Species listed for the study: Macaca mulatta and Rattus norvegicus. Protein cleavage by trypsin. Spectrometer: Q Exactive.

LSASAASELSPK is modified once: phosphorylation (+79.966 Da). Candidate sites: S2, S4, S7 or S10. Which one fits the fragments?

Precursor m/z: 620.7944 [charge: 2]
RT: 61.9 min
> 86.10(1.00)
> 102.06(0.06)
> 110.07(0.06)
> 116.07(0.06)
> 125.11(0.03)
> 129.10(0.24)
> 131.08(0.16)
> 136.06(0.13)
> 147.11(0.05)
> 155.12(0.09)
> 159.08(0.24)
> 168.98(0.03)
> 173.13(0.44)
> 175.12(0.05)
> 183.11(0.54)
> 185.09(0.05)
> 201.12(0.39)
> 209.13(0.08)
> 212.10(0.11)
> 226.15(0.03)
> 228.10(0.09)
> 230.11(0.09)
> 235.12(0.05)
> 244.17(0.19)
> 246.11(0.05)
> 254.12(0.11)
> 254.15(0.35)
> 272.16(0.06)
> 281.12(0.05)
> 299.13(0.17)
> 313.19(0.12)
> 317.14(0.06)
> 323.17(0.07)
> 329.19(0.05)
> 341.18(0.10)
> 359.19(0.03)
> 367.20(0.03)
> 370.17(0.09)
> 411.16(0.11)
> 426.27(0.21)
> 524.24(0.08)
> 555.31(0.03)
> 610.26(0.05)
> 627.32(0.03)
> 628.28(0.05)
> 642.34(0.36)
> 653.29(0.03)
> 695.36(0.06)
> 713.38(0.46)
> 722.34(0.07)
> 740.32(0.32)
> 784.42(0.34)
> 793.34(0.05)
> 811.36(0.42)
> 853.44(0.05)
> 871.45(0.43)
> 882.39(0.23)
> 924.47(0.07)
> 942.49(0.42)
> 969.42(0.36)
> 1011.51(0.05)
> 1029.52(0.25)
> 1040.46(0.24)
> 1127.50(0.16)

Assigned site S10: LSASAASELS[Phospho]PK. Supporting ion data: y3 at 411.16, y4 at 524.24 and y5 at 653.29. Fit: S10, not S7. The modification must be on S10, not on S4, to fit y6 at 740.32, y7 at 811.36 and y8 at 882.39. A modification at S10 accounts for b2 at 201.12, y7 at 811.36 and y9 at 969.42, whereas one at S2 does not.

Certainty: high, 99%
Ions assigned: immonium L/I (86.10), b2-H2O (183.11), y7-H3PO4 (713.38), a2 (173.13), y9-H3PO4 (871.45), y10-H3PO4 (942.49), y7 (811.36), b2 (201.12), y6-H3PO4 (642.34), y9 (969.42), b3-H2O (254.15), y8-H3PO4 (784.42), y6 (740.32), y11-H3PO4 (1029.52), y1-H2O (129.10), y10 (1040.46), internal SA (159.08), y8 (882.39), y4-H3PO4 (426.27), y2 (244.17), y11 (1127.50), internal SA-CO (131.08), y3-H3PO4 (313.19), internal ASA-H2O (212.10), y3 (411.16), b4-H2O (341.18), internal ASA (230.11), internal SAS-H2O (228.10), y4 (524.24), immonium E (102.06), internal SASA (317.14), b3 (272.16), internal SAS (246.11), y1 (147.11), y5-H3PO4 (555.31), y5 (653.29), y2-H2O (226.15), b4 (359.19)